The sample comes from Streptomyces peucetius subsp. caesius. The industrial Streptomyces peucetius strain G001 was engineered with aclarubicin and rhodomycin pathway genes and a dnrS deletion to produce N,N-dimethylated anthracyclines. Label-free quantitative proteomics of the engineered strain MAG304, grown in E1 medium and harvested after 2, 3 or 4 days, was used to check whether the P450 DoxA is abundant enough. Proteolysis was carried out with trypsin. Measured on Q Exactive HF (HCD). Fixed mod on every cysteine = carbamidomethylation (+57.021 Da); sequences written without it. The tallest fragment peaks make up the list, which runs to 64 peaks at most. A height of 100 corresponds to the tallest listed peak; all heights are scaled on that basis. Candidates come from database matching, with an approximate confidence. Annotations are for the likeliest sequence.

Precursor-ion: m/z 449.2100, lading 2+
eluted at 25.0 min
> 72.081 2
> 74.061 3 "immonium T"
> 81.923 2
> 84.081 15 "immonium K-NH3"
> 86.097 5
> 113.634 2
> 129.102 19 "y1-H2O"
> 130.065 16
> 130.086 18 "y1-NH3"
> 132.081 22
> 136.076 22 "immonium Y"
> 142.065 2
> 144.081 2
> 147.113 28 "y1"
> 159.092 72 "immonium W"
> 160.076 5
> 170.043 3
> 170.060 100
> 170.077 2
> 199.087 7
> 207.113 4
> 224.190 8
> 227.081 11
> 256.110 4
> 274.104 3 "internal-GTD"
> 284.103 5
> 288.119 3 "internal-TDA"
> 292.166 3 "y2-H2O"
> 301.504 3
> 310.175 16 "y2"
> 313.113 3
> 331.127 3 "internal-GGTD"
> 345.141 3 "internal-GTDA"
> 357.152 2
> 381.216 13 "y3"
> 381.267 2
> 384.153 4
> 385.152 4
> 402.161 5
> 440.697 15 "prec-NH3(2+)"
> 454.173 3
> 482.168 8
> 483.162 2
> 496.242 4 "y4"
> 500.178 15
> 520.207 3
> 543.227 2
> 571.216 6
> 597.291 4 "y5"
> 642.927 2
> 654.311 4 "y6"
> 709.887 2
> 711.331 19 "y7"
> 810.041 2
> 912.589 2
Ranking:
1. WGGTDAYK (prob. 0.99)
Mods: none
Elemental formula: C41H56N10O13
Theoretical neutral mass: 896.4028 Da
Cleavages seen: 7 of 7
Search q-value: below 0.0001
Measured neutral mass: 896.405 Da